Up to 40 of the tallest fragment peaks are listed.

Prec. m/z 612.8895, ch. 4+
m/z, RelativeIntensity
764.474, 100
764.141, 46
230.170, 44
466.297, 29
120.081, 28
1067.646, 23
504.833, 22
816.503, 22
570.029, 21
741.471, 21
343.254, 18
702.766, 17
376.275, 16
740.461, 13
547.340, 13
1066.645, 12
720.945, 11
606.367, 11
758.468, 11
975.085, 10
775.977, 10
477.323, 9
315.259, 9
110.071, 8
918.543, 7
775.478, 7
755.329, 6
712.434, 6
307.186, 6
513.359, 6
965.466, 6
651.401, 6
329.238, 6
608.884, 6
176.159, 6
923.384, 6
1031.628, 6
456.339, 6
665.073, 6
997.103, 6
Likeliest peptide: (tmt)-IIGIDINK(tmt)DK(tmt)FQK(tmt), probability 0.99
Molecular formula: C102[13C]16H198N22[15N]4O28
Mass error: +0.1 ppm
Protein's organism: Mus musculus
Residues the ladder does not order: I4-D5, I6-D9, F11-Q12
Interpreted peaks: 120.081 is F immonium, 230.170 is cleaved tag, 315.259 is a1, 343.254 is b1, 376.275 is y1, 456.339 is b2, 504.833 is y4++, 513.359 is b3, 570.029 is y8+++, 651.401 is y3, 665.073 is y11+++, 702.766 is y12+++, 712.434 is b9-NH3++, 720.945 is b9++, 741.471 is b5, 997.103 is y11++

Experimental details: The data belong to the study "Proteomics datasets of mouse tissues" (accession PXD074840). Source organism: Mus musculus. Conditions of this sample: strain: C57BL/6N; sex: male and female mixed in TMT set. Digest: trypsin. The measurements used Orbitrap Exploris 240 as the mass spectrometer and HCD for fragmentation.